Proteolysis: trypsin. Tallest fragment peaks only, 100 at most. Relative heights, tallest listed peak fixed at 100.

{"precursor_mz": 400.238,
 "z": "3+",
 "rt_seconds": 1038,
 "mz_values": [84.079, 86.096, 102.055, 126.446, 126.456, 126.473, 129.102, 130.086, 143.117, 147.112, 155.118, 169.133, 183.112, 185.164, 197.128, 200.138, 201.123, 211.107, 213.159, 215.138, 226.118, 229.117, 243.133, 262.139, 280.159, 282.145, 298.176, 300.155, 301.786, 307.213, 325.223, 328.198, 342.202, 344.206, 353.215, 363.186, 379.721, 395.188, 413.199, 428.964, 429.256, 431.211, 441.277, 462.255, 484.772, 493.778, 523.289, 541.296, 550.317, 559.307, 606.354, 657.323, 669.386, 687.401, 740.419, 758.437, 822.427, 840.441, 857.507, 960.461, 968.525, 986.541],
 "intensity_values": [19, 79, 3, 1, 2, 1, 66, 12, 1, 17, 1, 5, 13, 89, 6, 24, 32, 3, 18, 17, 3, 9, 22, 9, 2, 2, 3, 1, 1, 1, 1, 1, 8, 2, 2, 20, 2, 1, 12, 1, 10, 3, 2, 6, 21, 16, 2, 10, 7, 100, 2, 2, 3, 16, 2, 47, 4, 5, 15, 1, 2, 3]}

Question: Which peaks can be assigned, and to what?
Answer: {"y1 +K": 147.11, "y2 +D": 262.14, "y3 +T": 363.19, "y4 +V": 462.26, "y5 +P": 559.31, "y5++": 280.16, "y6 +K": 687.40, "y6++": 344.21, "y7 +A": 758.44, "y7++": 379.72, "y8 +V": 857.51, "y8++": 429.26, "y9 +E": 986.54, "y9++": 493.78, "y10++ +I": 550.32, "b2 +VI": 213.16, "b3 +E": 342.20, "y1-H2O": 129.10, "y1-NH3": 130.09, "y5-H2O": 541.30, "y6-H2O": 669.39, "y9-H2O++": 484.77, "a2": 185.16, "internal PV-CO": 169.13, "internal VT-H2O": 183.11, "internal PV": 197.13, "internal AK": 200.14, "internal VT": 201.12, "internal EV-H2O": 211.11, "internal IE-CO": 215.14, "internal EV": 229.12, "internal IE": 243.13, "internal EVA-H2O": 282.15, "internal PVT": 298.18, "internal EVA": 300.16, "internal KPV": 325.22, "internal PVTD": 413.20, "imm. K-NH3": 84.08, "imm. L/I": 86.10, "imm. E": 102.06}

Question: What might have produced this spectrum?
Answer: VIEVAKPVTDK
Reliability: 0.99